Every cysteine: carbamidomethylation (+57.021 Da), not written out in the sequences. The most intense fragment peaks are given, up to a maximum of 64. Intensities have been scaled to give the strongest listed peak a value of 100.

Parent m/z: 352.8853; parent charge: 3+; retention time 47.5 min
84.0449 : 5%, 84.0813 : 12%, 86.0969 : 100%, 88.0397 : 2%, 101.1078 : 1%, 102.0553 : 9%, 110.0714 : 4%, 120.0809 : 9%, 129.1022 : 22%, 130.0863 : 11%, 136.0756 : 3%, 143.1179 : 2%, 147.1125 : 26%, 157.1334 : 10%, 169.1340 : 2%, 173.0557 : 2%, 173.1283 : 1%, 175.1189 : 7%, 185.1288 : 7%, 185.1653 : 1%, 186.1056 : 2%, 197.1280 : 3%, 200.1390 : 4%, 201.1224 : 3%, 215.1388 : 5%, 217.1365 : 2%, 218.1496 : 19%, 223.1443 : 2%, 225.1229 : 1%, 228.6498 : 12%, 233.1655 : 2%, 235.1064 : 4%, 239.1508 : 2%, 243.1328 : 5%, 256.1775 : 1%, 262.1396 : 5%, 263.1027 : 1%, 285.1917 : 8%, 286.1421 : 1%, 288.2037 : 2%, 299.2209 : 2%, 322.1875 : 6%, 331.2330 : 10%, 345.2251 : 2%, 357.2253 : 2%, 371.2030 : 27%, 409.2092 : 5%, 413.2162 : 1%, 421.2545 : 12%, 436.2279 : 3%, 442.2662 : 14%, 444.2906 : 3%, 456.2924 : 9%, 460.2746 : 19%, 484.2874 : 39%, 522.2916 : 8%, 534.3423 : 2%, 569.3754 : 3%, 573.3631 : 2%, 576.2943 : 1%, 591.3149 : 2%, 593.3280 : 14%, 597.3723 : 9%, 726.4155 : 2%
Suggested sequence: VRDLLELAK
Assignment confidence: confident
Could also be: none found
Precursor error: +0.2 ppm | Matched intensity: 76% | Backbone bonds with an ion: 7 of 8 | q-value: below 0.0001 | Protein match: Laminin subunit gamma-1 (A0A7M7G9M7) | Protein positions: 1081-1089 | Taxon: Nasonia vitripennis | Measured neutral mass: 1055.634 Da
Fragment matches: immonium E-H2O at 84.04, immonium K-NH3 at 84.08, immonium L/I at 86.10, immonium D at 88.04, immonium K at 101.11, immonium E at 102.06, b2-NH3++ at 120.08, y1-H2O at 129.10, y1-NH3 at 130.09, y1 at 147.11, internal LA-CO at 157.13, internal LA at 185.13, b3++ at 186.11, y2-H2O at 200.14, y2-NH3 at 201.12, internal LE-CO at 215.14, y2 at 218.15, internal LE-H2O at 225.12, b2-NH3 at 239.15, internal LE at 243.13, b2 at 256.18, y3 at 331.23, b3 at 371.20, y4-H2O at 442.27, a4 at 456.29, y4 at 460.27, b4 at 484.29, a5 at 569.38, y5 at 573.36, b5 at 597.37, b6 at 726.42

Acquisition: Organism of origin: Nasonia vitripennis. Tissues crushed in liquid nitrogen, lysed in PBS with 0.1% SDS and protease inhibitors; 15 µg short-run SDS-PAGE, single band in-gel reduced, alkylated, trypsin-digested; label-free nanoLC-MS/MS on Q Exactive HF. Proteins were cut into peptides with trypsin. Instrument for these spectra: Q Exactive HF.